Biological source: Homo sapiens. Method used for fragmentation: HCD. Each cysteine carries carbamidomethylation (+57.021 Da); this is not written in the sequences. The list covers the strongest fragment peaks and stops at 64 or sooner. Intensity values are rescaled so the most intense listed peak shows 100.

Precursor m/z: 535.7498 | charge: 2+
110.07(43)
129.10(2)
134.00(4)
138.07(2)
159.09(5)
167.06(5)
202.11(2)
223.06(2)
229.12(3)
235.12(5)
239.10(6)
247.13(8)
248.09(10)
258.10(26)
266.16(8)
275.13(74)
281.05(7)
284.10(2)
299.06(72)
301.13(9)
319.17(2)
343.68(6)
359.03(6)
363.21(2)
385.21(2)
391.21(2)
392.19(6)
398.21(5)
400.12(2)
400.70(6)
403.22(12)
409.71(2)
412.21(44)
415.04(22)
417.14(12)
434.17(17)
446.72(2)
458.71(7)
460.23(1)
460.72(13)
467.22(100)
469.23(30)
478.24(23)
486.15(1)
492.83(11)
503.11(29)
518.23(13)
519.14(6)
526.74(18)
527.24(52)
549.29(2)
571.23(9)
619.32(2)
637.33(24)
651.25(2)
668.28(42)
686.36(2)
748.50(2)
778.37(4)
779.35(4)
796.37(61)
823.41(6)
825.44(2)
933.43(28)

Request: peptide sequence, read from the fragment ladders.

With a charge of 2+, the precursor at m/z 535.7498 amounts to 1069.485 Da as a neutral molecule.

y series from the C-terminal end, starting value H2O + H+ (19.018):
y2 248.09: +229.07 = possibly D + N
y3 434.17: +186.08 = W
y4 571.23: +137.06 = H
y5 668.28: +97.05 = P
y6 796.37: +128.09 = K
y7 933.43: +137.06 = H
From the final y ion to the full peptide (MH+): 137.06 = H

b series, read from the N-terminus, starting from a proton (1.007):
b2 275.13: +274.12 = perhaps H + H
b3 403.22: +128.09 = K
b5 637.33: +234.11 = possibly A + Y, or F + S, or H + P
b6 823.41: +186.08 = W
(MH+ - H2O) less the final b ion: 229.07 = possibly D + N

Putting the steps together: HHKPHW<229.07>. This is not a full sequence.

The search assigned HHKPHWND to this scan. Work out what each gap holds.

- ND: calculated 229.070, observed 229.07
Calculated mass 1069.484 Da; observed 1069.485 Da.

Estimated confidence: confident
Peak labels: 110.07 is immonium H, 159.09 is immonium W, 235.12 is internal PH, 247.13 is a2, 248.09 is y2, 266.16 is internal HK, 275.13 is b2, 301.13 is internal WN, 319.17 is b5 2+, 363.21 is internal HKP, 385.21 is b3-H2O, 403.22 is b3, 412.21 is b6 2+, 417.14 is y3-NH3, 434.17 is y3, 458.71 is y7-NH3 2+, 460.23 is b7-H2O 2+, 460.72 is b7-NH3 2+, 467.22 is y7 2+, 469.23 is b7 2+, 526.74 is p-H2O 2+, 527.24 is p-NH3 2+, 549.29 is internal KPHW, 571.23 is y4, 619.32 is b5-H2O, 637.33 is b5, 651.25 is y5-NH3, 668.28 is y5, 779.35 is y6-NH3, 796.37 is y6, 823.41 is b6, 933.43 is y7